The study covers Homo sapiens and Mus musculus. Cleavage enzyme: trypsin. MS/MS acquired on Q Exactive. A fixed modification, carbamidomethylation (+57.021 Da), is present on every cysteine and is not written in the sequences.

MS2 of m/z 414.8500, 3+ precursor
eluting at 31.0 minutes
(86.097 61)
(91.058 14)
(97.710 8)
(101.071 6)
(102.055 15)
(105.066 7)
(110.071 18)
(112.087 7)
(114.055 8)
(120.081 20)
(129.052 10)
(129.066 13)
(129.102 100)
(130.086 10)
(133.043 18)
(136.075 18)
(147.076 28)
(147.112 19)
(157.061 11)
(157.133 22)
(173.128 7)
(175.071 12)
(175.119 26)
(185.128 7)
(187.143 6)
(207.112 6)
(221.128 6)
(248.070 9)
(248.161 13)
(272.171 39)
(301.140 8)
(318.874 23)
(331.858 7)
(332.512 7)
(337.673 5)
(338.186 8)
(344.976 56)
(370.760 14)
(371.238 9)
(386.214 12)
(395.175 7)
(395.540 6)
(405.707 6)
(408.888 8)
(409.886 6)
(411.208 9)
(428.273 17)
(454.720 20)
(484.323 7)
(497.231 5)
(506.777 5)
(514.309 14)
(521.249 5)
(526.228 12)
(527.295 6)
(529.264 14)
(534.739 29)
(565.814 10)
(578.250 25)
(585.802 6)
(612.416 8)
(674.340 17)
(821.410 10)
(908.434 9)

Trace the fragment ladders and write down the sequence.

With a charge of 3+, the precursor at m/z 414.8500 amounts to 1241.528 Da as a neutral molecule.

From the C-terminus, the y series, with water plus one proton (19.018) as its origin:
y1 175.119: +156.101 = R
y2 272.171: +97.052 = P
y3 386.214: +114.043 = N
y4 514.309: +128.095 = K
y5 674.340: +160.031 = C(+57.02)
y6 821.410: +147.070 = F
y7 908.434: +87.024 = S
Mass difference, last y ion to MH+: 334.10 = residues left unassigned

That gives (334.10 Da)SFCKNPR; these steps do not settle the rest.

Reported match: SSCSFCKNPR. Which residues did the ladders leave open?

SSC(+57.02) accounts for the 334.10 gap (calc. 334.095).
Its calculated mass is 1241.528 Da, and the precursor gives 1241.528.

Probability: 99%
Ion assignments:
175.119,y1
272.171,y2
386.214,y3
514.309,y4
674.340,y5
337.673,y5^2+
821.410,y6
411.208,y6^2+
908.434,y7
454.720,y7^2+
534.739,y8^2+
578.250,y9^2+
175.071,b2
526.228,y8-17^2+
157.061,b2-18
147.076,a2
112.087,immonium R-17
120.081,immonium F
133.043,immonium C(cam)